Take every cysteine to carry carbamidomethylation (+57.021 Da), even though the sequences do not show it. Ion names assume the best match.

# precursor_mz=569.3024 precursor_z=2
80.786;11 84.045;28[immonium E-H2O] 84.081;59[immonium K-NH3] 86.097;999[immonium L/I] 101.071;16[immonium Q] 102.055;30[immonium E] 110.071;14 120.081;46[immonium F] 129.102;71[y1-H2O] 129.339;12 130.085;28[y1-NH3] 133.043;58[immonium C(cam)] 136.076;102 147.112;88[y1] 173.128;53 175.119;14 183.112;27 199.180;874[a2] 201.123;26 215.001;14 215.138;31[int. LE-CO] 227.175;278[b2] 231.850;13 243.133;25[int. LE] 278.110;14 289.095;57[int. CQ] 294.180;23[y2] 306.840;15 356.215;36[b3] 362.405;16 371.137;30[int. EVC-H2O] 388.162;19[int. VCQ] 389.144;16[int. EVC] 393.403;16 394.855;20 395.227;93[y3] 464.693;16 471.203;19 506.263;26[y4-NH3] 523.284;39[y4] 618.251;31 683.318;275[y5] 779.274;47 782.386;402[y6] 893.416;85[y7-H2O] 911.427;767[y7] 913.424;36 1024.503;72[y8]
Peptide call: LLEVCQTFK (very strong)
Precursor error: +0.2 ppm
Bonds covered: 8 of 8
Residues whose order the peaks leave open: none

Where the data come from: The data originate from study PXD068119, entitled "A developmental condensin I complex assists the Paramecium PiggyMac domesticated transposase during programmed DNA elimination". Species sampled: Paramecium tetraurelia. Digest: trypsin. Spectra were acquired on timsTOF Pro 2.